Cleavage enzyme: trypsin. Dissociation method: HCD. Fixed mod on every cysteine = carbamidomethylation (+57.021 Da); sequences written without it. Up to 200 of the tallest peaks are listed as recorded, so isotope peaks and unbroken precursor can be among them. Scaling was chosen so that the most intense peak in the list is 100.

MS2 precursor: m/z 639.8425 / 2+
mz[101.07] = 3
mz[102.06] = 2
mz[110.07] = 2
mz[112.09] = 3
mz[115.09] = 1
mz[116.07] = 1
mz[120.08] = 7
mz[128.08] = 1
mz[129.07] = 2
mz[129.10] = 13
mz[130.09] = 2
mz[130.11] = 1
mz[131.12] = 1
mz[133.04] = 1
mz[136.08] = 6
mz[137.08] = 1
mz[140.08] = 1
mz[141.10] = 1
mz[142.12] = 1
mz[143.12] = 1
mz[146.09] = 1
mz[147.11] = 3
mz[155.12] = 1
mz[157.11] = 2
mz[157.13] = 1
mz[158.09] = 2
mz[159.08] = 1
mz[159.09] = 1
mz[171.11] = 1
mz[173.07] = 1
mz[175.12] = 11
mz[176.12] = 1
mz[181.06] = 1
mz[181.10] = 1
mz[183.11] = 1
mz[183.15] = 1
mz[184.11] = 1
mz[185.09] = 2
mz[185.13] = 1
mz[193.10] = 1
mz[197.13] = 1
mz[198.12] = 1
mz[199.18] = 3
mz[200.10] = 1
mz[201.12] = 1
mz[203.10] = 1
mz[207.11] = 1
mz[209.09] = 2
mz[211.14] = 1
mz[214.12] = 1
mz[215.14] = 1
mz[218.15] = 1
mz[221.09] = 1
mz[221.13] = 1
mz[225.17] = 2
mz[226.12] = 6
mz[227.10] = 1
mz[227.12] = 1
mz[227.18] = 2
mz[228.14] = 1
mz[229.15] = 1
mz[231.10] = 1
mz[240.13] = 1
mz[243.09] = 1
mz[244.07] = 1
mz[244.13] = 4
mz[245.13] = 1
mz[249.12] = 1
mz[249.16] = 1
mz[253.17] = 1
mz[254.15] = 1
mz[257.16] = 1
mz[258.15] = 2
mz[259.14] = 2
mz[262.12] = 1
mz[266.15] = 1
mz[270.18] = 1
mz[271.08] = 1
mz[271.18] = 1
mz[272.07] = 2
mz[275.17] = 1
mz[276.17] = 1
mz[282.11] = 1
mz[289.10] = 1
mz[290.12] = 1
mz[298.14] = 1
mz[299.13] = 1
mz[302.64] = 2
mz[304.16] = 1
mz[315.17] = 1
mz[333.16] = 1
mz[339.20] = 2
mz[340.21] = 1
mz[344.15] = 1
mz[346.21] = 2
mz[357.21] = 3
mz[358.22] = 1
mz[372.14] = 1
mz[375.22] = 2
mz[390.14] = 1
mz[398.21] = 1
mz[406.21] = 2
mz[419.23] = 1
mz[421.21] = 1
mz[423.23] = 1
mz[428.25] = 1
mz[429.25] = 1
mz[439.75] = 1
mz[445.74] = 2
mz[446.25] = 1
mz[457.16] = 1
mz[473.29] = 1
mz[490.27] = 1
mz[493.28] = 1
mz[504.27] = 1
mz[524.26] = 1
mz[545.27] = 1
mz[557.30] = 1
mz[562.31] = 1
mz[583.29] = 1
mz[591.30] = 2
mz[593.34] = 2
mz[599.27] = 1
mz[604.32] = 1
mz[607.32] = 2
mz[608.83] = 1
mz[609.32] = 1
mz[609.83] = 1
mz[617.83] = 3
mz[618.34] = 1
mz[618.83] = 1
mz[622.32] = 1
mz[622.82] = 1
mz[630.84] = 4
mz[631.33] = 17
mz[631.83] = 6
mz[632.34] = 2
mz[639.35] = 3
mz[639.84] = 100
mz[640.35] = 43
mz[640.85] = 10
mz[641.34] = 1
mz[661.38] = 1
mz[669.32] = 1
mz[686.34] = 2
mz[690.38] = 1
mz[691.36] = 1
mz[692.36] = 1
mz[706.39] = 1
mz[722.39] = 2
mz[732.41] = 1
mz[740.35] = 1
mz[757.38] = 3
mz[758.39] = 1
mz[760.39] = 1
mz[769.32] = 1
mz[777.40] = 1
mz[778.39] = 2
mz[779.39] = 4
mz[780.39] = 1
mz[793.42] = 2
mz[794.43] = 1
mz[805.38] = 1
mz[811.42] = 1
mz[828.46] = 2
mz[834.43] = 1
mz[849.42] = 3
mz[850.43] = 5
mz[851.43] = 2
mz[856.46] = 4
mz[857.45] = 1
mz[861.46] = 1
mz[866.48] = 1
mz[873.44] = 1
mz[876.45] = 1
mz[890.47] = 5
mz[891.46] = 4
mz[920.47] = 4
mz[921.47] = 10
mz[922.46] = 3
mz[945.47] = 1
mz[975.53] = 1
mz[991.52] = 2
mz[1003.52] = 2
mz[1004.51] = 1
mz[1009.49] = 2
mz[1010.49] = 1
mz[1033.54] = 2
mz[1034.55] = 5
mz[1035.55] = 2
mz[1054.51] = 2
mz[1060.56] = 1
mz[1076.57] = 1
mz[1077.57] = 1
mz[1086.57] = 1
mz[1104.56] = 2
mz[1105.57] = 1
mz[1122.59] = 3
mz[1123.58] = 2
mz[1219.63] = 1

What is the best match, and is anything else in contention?
RLGTEEAVFTR
Assignment confidence: 0.99

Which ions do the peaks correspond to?
102.06 (Imm-E), 112.09 (Imm-R-NH3), 120.08 (Imm-F), 157.11 (y1-H2O), 158.09 (y1-NH3), 175.12 (y1), 176.12 (y1 iso1), 253.17 (b2-NH3), 259.14 (y2-NH3), 276.17 (y2), 406.21 (y3-NH3), 419.23 (int AVFT), 423.23 (y3), 557.30 (b5), 593.34 (y5), 630.84 (parent-H2O^2), 631.33 (parent-NH3^2), 631.83 (parent-NH3^2 iso1), 632.34 (parent-NH3^2 iso2), 639.84 (parent^2), 640.35 (parent^2 iso1), 640.85 (parent^2 iso2), 669.32 (b6-NH3), 686.34 (b6), 722.39 (y6), 740.35 (b7-NH3), 757.38 (b7), 828.46 (a8), 856.46 (b8), 857.45 (b8 iso1), 975.53 (a9), 1003.52 (b9), 1009.49 (y9), 1010.49 (y9 iso1), 1076.57 (a10), 1086.57 (b10-H2O), 1104.56 (b10), 1105.57 (b10 iso1), 1122.59 (y10)
Likely co-fragmented peptide: DKIAASSMANLR [z=2] - 244.13 (b2), 357.21 (b3), 428.25 (b4), 473.29 (y4), 691.36 (y6), 778.39 (y7), 849.42 (y8), 920.47 (y9), 1033.54 (y10)